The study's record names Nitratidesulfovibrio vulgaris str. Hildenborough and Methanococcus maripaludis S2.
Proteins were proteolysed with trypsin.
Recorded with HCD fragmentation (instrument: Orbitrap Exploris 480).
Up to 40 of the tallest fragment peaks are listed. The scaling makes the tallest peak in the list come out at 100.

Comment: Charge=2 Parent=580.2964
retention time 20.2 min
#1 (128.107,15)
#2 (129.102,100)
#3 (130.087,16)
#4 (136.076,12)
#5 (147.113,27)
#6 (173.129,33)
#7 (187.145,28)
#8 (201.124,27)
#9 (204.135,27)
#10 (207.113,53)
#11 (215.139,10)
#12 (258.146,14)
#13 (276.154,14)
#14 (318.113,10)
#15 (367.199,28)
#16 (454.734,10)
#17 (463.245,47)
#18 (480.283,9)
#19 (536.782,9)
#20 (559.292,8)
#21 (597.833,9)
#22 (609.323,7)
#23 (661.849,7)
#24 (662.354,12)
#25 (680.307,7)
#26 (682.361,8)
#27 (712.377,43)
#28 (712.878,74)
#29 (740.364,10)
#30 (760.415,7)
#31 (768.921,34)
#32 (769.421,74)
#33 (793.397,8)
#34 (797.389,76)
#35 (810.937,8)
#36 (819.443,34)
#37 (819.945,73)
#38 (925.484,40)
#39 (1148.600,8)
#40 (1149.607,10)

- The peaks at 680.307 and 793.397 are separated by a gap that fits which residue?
  A difference of 113.090 is observed; it matches leucine or isoleucine (L/I), residue mass 113.084.

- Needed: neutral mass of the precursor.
  (m/z − 1.00728) × 2 = 1158.578 Da.

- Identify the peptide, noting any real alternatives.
  SFKGMEIYGK (prob. 0.99)

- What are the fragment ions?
  129.102 y1-H2O, 797.389 y7, 207.113 a2, 463.245 y8^2, 925.484 y8, 367.199 y3, 147.113 y1, 204.135 y2, 130.087 y1-NH3, 136.076 immonium Y, 740.364 y6, 454.734 y8-NH3^2, 318.113 int GME, 536.782 y9^2, 480.283 y4, 793.397 b7, 680.307 b6, 609.323 y5

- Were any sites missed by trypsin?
  1 altogether: after K3.

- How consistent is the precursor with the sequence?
  We calculate m/z 580.2944, so the error is +3.4 ppm.